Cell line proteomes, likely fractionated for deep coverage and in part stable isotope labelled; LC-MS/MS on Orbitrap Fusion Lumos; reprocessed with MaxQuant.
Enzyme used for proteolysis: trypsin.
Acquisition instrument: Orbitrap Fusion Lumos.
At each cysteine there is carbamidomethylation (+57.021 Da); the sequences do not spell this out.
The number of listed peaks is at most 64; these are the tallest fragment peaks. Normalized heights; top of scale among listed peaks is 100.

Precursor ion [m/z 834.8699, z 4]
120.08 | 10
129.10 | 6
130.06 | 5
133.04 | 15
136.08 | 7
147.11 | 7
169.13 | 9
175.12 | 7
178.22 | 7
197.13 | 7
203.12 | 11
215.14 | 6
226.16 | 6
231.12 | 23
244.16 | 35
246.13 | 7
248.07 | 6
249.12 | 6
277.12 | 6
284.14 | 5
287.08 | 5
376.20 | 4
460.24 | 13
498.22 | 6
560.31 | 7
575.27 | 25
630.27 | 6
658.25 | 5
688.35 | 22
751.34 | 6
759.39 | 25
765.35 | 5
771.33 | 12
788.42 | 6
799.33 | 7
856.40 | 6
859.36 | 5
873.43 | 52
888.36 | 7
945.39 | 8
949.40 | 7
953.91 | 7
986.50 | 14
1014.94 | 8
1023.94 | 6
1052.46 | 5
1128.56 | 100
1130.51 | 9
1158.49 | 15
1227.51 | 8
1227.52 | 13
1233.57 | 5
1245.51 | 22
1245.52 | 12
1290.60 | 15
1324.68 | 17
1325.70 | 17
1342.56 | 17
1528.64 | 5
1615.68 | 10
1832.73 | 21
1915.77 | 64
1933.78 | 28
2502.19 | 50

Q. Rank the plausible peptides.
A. FEEDHLSHYSPWSCGTIGSCINAIDSEPK
Chance of being right: 0.99

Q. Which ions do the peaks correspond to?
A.
* 120.08 = imm F
* 129.10 = y1-H2O
* 133.04 = imm C(cam)
* 136.08 = imm Y
* 147.11 = y1
* 197.13 = int. TI-H2O
* 215.14 = int. TI
* 226.16 = y2-H2O
* 244.16 = y2
* 248.07 = int. SC
* 249.12 = a2
* 277.12 = b2
* 284.14 = int. PW
* 460.24 = y4
* 498.22 = b8 2+
* 575.27 = y5
* 658.25 = b5
* 688.35 = y6
* 759.39 = y7
* 771.33 = b6
* 799.33 = b13-H2O 2+
* 856.40 = y8-NH3
* 873.43 = y8
* 888.36 = b14 2+
* 986.50 = y9
* 1014.94 = b17-H2O 2+
* 1023.94 = b17 2+
* 1052.46 = b18 2+
* 1158.49 = b9
* 1227.51 = b10-H2O
* 1233.57 = y11
* 1245.51 = b10
* 1290.60 = y12
* 1342.56 = b11
* 1528.64 = b12
* 1615.68 = b13
* 1832.73 = b15
* 1915.77 = b16-H2O
* 1933.78 = b16

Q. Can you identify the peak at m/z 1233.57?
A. m/z 1233.57 corresponds to y11, i.e. the last 11 residues (SCINAIDSEPK), charge 1+.